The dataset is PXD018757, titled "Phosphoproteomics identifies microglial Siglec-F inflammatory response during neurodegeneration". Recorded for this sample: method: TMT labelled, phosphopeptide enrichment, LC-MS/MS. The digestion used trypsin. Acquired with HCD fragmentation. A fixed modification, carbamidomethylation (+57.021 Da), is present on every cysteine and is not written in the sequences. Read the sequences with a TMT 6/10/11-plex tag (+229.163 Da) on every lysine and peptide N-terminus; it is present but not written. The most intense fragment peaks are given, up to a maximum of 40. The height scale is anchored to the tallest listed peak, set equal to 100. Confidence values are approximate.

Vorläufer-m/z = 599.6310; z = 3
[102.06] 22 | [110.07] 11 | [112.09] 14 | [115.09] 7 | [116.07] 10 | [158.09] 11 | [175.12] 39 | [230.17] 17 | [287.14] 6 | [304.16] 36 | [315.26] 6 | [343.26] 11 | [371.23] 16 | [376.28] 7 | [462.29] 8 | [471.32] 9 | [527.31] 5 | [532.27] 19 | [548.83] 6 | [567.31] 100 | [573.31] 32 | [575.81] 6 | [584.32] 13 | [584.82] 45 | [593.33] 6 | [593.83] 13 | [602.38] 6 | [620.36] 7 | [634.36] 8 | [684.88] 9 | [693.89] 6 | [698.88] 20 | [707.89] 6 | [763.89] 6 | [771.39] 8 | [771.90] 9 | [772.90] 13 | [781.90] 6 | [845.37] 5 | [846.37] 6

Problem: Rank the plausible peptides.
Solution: LQNRIS(ph)EDVEER - 99%

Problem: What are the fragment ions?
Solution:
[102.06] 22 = immonium E | [110.07] 11 = unknown | [112.09] 14 = immonium R-NH3 | [115.09] 7 = unknown | [116.07] 10 = unknown | [158.09] 11 = y1-NH3 | [175.12] 39 = y1 | [230.17] 17 = tag ion | [287.14] 6 = y2-NH3 | [304.16] 36 = y2 | [315.26] 6 = a1 | [343.26] 11 = b1 | [371.23] 16 = b4++ | [376.28] 7 = unknown | [462.29] 8 = b6-H3PO4++ | [471.32] 9 = b2 | [527.31] 5 = unknown | [532.27] 19 = y4 | [548.83] 6 = unknown | [567.31] 100 = unknown | [573.31] 32 = unknown | [575.81] 6 = unknown | [584.32] 13 = b8-H3PO4++ | [584.82] 45 = unknown | [593.33] 6 = unknown | [593.83] 13 = unknown | [602.38] 6 = unknown | [620.36] 7 = unknown | [634.36] 8 = unknown | [684.88] 9 = unknown | [693.89] 6 = unknown | [698.88] 20 = unknown | [707.89] 6 = unknown | [763.89] 6 = unknown | [771.39] 8 = unknown | [771.90] 9 = unknown | [772.90] 13 = unknown | [781.90] 6 = unknown | [845.37] 5 = y7-H3PO4 | [846.37] 6 = y7-H3PO4 isotope

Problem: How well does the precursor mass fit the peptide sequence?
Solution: The error is +2.4 ppm relative to the theoretical m/z of 599.6296.